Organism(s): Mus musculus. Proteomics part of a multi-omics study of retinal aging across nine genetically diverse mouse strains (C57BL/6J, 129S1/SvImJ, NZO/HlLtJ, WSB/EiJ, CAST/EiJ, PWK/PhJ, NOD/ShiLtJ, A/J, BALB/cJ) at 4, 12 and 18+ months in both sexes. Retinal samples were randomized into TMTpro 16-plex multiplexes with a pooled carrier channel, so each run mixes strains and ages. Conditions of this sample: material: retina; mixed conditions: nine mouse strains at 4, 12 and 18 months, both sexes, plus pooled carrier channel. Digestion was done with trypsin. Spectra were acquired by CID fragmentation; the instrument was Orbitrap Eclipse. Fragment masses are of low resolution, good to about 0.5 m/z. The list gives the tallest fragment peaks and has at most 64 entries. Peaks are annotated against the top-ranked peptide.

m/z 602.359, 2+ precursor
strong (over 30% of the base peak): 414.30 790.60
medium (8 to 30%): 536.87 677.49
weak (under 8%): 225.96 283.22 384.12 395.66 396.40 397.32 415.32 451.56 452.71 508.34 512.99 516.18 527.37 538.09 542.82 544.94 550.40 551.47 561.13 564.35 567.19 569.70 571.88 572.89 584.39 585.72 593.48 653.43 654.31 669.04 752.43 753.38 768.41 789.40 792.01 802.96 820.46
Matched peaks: 790.60 b5, 414.30 y4, 677.49 b4, 527.37 y5, 593.48 precursor-H2O^2, 415.32 y4 M+1
Candidate: [TMTpro]-MAGLLPQGL
Assignment confidence: 99%
Modified residues: a TMTpro tag on the N-terminus
Elemental formula: C48[13C]7H95N11[15N]2O14S
Calculated mass: 1202.7018 Da
Bonds covered: 2 of 8
Protein: Zinc finger protein castor homolog 1 (Casz1, Q9CWL2)
Residues: 773-781
Organism: Mus musculus
Termini: one end was not made by the enzyme
Stretches of unproven order: M1-L4, P6-L9